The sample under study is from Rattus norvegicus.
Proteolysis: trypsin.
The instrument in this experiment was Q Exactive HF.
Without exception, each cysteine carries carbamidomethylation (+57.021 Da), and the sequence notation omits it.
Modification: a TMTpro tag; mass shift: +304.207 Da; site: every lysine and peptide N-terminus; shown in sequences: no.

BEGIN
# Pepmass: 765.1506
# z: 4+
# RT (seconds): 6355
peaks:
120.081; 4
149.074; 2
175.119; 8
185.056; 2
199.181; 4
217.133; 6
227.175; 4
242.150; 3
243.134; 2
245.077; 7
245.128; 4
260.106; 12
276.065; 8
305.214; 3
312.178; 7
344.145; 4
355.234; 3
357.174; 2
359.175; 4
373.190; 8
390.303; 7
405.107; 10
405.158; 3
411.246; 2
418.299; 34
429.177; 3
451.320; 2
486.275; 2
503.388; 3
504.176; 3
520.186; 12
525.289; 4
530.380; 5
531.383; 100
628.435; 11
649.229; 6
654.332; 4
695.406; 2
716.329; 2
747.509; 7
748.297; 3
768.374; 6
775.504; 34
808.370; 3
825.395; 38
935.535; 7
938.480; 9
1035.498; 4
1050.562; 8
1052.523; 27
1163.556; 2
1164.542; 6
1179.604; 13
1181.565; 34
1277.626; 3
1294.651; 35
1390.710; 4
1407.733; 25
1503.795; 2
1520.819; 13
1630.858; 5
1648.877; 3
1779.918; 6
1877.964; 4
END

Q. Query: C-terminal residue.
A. It is arginine (R).

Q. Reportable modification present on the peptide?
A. Negative.

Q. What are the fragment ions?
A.
175.119 y1 +R
312.178 y2 +H
411.246 y3 +V
525.289 y4 +N
654.332 y5 +E
768.374 y6 +N
825.395 y7 +G
938.480 y8 +L
1052.523 y9 +N
1181.565 y10 +E
1294.651 y11 +L
1407.733 y12 +L
1520.819 y13 +L
1648.877 y14 +Q
1779.918 y15 +M
418.299 b1 +I
531.383 b2 +L
628.435 b3 +P
775.504 b4 +F
935.535 b5 +C
1050.562 b6 +D
1179.604 b7 +E
808.370 y7-NH3
1035.498 y9-NH3
1163.556 y10-H2O
1164.542 y10-NH3
1277.626 y11-NH3
1390.710 y12-NH3
1503.795 y13-NH3
1630.858 y14-H2O
390.303 a1
503.388 a2
747.509 a4
199.181 int LL-CO
217.133 int PF-CO
227.175 int LL
242.150 int QL
243.134 int LE
245.077 int DE
245.128 int PF
260.106 int MQ
276.065 int CD
344.145 int DEV
355.234 int QLL
357.174 int LEN
359.175 int VMQ
373.190 int MQL
405.107 int CDE
405.158 int PFC
486.275 int MQLL
504.176 int CDEV
520.186 int PFCD
649.229 int PFCDE
748.297 int PFCDEV
120.081 Imm-F
305.214 intact tag

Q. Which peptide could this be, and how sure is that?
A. ILPFCDEVMQLLLENLGNENVHR 99%